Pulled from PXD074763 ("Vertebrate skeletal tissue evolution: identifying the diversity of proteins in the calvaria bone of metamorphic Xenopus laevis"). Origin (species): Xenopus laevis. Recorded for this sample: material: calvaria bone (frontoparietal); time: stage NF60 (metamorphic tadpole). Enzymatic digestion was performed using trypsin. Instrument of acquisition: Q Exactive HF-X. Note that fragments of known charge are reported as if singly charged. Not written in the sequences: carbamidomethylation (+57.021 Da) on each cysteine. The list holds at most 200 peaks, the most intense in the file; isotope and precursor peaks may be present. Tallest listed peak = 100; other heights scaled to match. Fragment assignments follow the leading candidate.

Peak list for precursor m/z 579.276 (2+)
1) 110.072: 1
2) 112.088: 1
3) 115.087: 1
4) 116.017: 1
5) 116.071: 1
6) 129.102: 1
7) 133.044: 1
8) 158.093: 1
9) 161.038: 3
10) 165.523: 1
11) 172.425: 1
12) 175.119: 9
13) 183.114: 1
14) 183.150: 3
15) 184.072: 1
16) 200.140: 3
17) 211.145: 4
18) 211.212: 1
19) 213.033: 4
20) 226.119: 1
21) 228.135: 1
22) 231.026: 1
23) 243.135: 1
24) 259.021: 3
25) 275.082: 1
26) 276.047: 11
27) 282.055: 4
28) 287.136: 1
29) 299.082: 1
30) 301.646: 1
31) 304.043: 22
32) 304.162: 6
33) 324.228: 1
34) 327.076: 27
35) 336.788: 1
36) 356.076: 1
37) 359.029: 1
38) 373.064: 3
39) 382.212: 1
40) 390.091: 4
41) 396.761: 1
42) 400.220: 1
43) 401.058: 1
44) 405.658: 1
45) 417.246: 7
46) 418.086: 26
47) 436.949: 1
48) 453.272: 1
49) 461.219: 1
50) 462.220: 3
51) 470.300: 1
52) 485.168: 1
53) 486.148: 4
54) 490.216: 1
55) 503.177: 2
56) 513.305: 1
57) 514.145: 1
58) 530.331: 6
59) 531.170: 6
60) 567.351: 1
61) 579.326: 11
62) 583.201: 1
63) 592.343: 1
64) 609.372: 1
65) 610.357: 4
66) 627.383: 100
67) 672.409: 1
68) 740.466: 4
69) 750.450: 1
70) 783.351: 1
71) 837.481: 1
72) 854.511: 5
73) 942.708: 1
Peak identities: y1 (175.119), y2 (304.162), y3 (417.246), y4 (530.331), y5 (627.383), y6 (740.466), y7 (837.481), b3 (418.086), b4 (531.170), y1-NH3 (158.093), y2-NH3 (287.136), y3-NH3 (400.220), y4-NH3 (513.305), y5-H2O (609.372), y5-NH3 (610.357), b3-NH3 (401.058), b4-NH3 (514.145), a1 (133.044), a3 (390.091), a4 (503.177), LP-CO internal (183.150), LP internal (211.145), LE internal (243.135), LPL internal (324.228), PLLE internal (453.272), imm R-NH3 (112.088)
Proposed sequence: CCN(-17.03)LPLLER (tentative, 45%); or CCN(-17.03)IPLLER (tentative, 45%)
These differ only by I and L, which have the same mass.